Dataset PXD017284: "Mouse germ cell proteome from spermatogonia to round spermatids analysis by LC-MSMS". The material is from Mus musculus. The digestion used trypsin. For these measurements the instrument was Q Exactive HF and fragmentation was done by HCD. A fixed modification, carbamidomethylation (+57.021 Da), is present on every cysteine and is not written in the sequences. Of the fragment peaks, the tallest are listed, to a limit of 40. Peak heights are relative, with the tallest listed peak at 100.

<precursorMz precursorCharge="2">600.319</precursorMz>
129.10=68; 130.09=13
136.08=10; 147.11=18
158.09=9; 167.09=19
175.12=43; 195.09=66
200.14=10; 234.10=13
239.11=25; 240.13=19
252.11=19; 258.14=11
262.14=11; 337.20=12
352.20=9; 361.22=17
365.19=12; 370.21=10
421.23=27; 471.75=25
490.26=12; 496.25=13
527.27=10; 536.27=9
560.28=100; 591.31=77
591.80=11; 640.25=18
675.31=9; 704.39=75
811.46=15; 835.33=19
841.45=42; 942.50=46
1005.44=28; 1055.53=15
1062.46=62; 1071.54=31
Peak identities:
y(1) +R 175.12
y(3) +SV 361.22
y(4) +E 490.26
y(5) +T 591.31
y(6) +L 704.39
y(7) +H 841.45
y(7)++ 421.23
y(8) +T 942.50
y(8)++ 471.75
y(9) +E 1071.54
y(9)++ 536.27
b(2) +KE 258.14
b(4) +TH 496.25
y(1)-NH3 158.09
y(9)-H2O++ 527.27
b(2)-H2O 240.13
precursor-NH3++ 591.80
internal TH 239.11
internal THL 352.20
Sequence: KETHLTESVR [99%]
Molecular formula: C50H86N16O18
Calculated mass: 1198.6306 Da
Bonds covered: 8 of 9
From protein: Poly(A) polymerase beta (Papolb, Q9WVP6)
Protein positions: 506-515
Measured neutral mass: 1198.623 Da
Order not fixed by the main ion series: S8-V9